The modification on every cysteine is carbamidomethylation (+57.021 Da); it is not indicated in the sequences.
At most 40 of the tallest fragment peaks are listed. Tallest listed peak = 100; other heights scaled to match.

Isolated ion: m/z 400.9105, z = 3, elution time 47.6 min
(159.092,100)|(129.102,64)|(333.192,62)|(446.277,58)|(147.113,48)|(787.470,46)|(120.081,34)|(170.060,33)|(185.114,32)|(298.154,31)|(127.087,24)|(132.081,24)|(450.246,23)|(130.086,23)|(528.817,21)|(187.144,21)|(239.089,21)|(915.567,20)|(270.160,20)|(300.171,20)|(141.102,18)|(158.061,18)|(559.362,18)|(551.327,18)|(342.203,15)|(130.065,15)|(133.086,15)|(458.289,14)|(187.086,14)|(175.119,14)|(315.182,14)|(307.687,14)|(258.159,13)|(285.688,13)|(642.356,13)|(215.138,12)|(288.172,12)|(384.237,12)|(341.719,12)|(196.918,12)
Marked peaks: 129.102 y1-H2O, 130.086 y1-NH3, 147.113 y1, 159.092 imm. W, 258.159 a2, 300.171 int LW, 315.182 y2-H2O, 333.192 y2, 342.203 int DLL, 446.277 y3, 458.289 y7^2, 551.327 y8^2, 559.362 y4, 642.356 b5, 787.470 y6, 915.567 y7
Proposed peptide: VWKDLLLWK - secure
PTMs: none | Error: +2.5 ppm | Protein's organism: Homo sapiens | Residues the ladder does not order: D4-L5

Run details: This sample is of Homo sapiens origin. Recorded for this sample: strain: HEK293T; medium: DMEM with 10% fetal calf serum and 2 mM glutamine; method: Q Exactive, HCD, label-free. The proteins were cleaved with trypsin. Fragmentation method: HCD.